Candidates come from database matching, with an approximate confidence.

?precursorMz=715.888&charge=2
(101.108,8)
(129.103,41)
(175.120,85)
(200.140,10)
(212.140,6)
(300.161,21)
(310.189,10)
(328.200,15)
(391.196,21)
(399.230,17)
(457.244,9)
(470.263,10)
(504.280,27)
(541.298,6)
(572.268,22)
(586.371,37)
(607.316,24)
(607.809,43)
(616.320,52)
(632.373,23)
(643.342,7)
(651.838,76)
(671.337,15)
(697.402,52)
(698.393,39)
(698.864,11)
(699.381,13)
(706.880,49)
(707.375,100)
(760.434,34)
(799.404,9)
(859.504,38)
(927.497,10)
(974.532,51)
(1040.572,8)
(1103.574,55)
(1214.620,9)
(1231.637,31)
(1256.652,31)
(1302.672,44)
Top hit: KAQEDVQKLTDR 0.99
Modified residues: none
Share of listed intensity explained: 78%
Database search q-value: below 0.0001
Protein: Ribosome-recycling factor (frr, Q72DQ9)
Location: 156-167
Neutral mass: 1429.761 Da
Fragment ions:
101.108  a1
175.120  y1
200.140  b2
310.189  b3-H2O
328.200  b3
391.196  y3
457.244  b4
504.280  y4
572.268  b5
607.316  y10-H2O++
607.809  y10-NH3++
616.320  y10++
632.373  y5
643.342  a6
651.838  y11++
671.337  b6
706.880  p-H2O++
707.375  p-NH3++
760.434  y6
799.404  b7
859.504  y7
927.497  b8
974.532  y8
1040.572  b9
1103.574  y9
1231.637  y10
1256.652  b11
1302.672  y11

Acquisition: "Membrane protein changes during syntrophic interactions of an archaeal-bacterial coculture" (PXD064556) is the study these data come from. Species listed for the study: Nitratidesulfovibrio vulgaris str. Hildenborough and Methanococcus maripaludis S2. Conditions of this sample: material: whole cells; medium: CCMA medium, anaerobic, 37 °C; time: stationary phase. Peptides were produced with trypsin as the protease. Run on Orbitrap Exploris 480, fragmented with HCD.